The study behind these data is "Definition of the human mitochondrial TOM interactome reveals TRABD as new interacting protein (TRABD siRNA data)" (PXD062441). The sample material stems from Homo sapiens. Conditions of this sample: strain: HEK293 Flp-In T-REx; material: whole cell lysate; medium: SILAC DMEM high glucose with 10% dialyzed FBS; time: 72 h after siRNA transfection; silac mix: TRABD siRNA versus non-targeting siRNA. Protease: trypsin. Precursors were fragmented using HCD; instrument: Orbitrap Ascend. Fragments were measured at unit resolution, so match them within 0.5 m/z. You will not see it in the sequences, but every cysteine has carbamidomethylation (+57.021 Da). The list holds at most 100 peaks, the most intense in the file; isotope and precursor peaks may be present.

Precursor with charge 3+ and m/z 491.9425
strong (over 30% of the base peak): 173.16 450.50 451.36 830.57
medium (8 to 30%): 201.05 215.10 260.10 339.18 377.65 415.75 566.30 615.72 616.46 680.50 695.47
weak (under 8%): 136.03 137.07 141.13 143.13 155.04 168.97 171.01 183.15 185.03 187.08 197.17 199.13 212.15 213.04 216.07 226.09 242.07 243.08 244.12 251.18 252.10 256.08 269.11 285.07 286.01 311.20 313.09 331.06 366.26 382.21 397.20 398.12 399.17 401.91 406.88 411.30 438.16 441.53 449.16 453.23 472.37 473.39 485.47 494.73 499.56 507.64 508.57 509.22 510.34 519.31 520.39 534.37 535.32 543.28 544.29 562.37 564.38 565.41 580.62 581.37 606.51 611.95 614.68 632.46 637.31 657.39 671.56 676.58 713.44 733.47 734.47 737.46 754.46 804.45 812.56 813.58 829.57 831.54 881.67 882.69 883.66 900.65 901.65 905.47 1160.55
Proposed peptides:
  SLLGDSAPTLHLNK(+8.01)	99%
Modifications: a heavy SILAC label on K14
Elemental formula: C58[13C]6H108N16[15N]2O21
Error: -1.5 ppm
Matched intensity: 22%
Organism: Homo sapiens
Measured neutral mass: 1472.806 Da
Identified fragments:
mz,ion
155.04,y1
173.16,a2
201.05,b2
260.10,y4++
269.11,y2
382.21,y3
415.75,y7++
519.31,y4
520.39,y4 isotope
632.46,y5
733.47,y6
830.57,y7
831.54,y7 isotope
901.65,y8
1160.55,y11